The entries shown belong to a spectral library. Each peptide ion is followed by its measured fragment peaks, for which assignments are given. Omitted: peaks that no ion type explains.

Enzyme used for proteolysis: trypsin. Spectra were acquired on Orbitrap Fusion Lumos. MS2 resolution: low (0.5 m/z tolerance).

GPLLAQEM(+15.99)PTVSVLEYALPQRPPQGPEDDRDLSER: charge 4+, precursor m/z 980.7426
	127.12; 34% a2
	155.09; 79% b2
	175.18; 39% y1
	195.99; 6% y3^2+
	240.22; 33% a3
	250.14; 22% b3-18
	268.12; 100% b3
	353.23; 55% a4
	381.19; 16% b4
	388.11; 57% y6^2+
	445.64; 65% y7^2+
	452.26; 21% b5
	486.20; 16% y4-18
	504.27; 58% y4
	563.28; 17% b6-17
	602.20; 12% y5-17
	709.34; 15% b7
	758.43; 16% y6-17
	805.98; 56% y14^2+
	823.71; 25% y21^3+
	861.38; 42% y22^3+
	890.32; 12% y7
	965.18; 13% b18^2+
Certainty: 0.98

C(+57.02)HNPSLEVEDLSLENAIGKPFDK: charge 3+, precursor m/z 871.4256
	110.11; 5% imm(H)
	129.12; 26% y1-18
	133.10; 4% a1
	147.21; 14% y1
	298.14; 100% b2
	409.24; 22% y3
	412.09; 56% b3
	506.21; 82% y4
	507.20; 25% y4 iso1
	596.23; 23% b5
	691.31; 63% y6
	709.38; 25% b6
	739.26; 38% b13-17^2+ or b13-18^2+
	804.43; 25% y7
	838.33; 38% b7
	839.38; 16% b7 iso1
	937.41; 10% b8
Certainty: 0.99

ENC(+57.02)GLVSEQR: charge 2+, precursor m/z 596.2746
	102.07; 13% a1
	158.01; 2% y1-17
	175.14; 11% y1
	216.12; 2% a2
	244.16; 12% b2
	303.18; 33% y2
	386.10; 13% b3-18
	432.18; 11% y3
	443.10; 24% b4-18
	502.18; 8% y4-17
	519.26; 100% y4
	601.31; 5% y5-17
	618.29; 92% y5
	731.40; 19% y6
	788.33; 72% y7
	789.16; 3% y7 iso1
	948.51; 14% y8
Certainty: 0.99

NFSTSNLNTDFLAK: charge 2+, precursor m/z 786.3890
	120.06; 19% imm(F)
	129.14; 100% y1-18
	147.09; 11% y1
	200.16; 1% y2-18
	201.16; 29% y2-17
	234.14; 57% a2
	245.11; 8% b2-17
	262.15; 16% b2
	314.16; 4% y3-17
	331.14; 12% b3-18 or y3
	478.25; 13% y4
	593.29; 4% y5
	694.31; 8% y6
	777.43; 8% prec-18^2+
	808.40; 13% y7
	921.46; 5% y8
Certainty: 0.99

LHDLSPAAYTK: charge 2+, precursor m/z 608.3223
	110.13; 58% imm(H)
	129.14; 43% y1-18
	136.10; 31% imm(Y)
	147.19; 19% y1
	223.21; 39% a2
	248.20; 33% y2
	251.17; 100% b2
	366.08; 55% b3
	367.21; 19% b3 iso1
	411.24; 20% y3
	551.84; 100% y10^2+
	599.62; 34% prec-18^2+
	650.34; 48% y6
	737.31; 30% y7
	805.42; 25% b8
	850.52; 32% y8
	965.42; 17% y9
Certainty: 0.99